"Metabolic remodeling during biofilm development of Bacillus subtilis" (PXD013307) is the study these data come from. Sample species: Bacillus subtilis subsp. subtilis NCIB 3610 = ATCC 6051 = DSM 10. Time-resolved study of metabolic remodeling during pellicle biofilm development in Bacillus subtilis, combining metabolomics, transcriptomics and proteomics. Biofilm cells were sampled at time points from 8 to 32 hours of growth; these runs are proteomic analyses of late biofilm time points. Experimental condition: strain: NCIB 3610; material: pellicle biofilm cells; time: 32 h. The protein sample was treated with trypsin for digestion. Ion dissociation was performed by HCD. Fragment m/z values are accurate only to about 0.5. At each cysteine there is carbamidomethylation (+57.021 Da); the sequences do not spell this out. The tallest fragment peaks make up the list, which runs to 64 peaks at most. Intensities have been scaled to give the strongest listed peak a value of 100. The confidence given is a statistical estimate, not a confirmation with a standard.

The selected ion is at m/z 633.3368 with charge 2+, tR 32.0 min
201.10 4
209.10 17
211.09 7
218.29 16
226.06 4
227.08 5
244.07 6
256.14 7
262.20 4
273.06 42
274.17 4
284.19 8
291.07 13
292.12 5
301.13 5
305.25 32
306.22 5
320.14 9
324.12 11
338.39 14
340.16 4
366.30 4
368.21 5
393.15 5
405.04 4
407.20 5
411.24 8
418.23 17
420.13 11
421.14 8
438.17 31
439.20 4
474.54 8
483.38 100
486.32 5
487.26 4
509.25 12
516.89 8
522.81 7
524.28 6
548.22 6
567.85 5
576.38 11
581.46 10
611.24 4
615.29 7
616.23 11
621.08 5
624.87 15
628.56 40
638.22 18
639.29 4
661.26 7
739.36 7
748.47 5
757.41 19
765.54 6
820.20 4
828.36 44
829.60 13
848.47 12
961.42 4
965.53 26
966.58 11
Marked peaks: 218.29 [y2 +AK], 305.25 [y3 +S], 418.23 [y4 +L], 628.56 [y6 +PI], 757.41 [y7 +E], 828.36 [y8 +A], 965.53 [y9 +H], 483.38 [y9++], 576.38 [y10++ +W], 301.13 [b2 +NW], 438.17 [b3 +H], 509.25 [b4 +A], 638.22 [b5 +E], 848.47 [b7 +PI], 961.42 [b8 +L], 201.10 [y2-NH3], 739.36 [y7-H2O], 284.19 [b2-NH3], 420.13 [b3-H2O], 273.06 [a2], 439.20 [b3 isotope], 639.29 [b5 isotope], 966.58 [y9 isotope]
Top candidate: NWHAEPILSAK, almost certain, 99%
PTMs: none
Formula: C58H88N16O16
Matched intensity: 62%
Cleavages seen: 8 of 10
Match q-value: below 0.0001
Organism: Bacillus subtilis
Observed mass: 1264.659 Da